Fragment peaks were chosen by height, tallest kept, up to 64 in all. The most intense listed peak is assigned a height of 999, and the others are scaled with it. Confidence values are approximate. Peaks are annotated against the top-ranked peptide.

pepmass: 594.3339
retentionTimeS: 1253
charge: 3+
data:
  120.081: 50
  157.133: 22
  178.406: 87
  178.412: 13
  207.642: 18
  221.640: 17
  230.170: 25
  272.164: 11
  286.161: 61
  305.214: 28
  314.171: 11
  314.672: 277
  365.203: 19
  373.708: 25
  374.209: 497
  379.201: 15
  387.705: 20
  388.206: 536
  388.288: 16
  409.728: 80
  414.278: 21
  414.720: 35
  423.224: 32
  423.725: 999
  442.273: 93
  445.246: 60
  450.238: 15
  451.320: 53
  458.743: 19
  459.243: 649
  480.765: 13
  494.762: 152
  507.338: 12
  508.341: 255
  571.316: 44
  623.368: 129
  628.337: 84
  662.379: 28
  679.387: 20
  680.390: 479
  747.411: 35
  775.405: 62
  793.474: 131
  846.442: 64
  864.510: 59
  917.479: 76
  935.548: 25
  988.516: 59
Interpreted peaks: b5^2 = 423.725, b6^2 = 459.243, b4^2 = 388.206, y4 = 680.390, b3^2 = 314.672, y2 = 508.341, b7^2 = 494.762, y5 = 793.474, y3 = 623.368, b1 = 442.273, b3 = 628.337, b6 = 917.479, b5 = 846.442, b4 = 775.405, b2^2 = 286.161, b7 = 988.516, y6 = 864.510, y1 = 451.320, immonium F = 120.081, b2 = 571.316, b5-H2O^2 = 414.720, a4 = 747.411, whole tag = 305.214, y4-H2O = 662.379, y7 = 935.548, a1 = 414.278, b1^2 = 221.640, b6-H2O^2 = 450.238, b4-H2O^2 = 379.201
Suggested sequence: [TMTpro]-HEGFAAALGDGK[TMTpro] [near certain]
Calculated monoisotopic mass: 1779.9765 Da; Backbone bonds with an ion: 11 of 11; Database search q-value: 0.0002; Precursor neutral mass: 1779.980 Da; Order not fixed by the main ion series: none

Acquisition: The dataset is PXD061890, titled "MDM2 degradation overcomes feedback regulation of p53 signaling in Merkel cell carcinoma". Material from Homo sapiens was analysed. The peptides come from proteins digested with trypsin. Peptides were fragmented with HCD and the spectra were recorded on Orbitrap Fusion Lumos.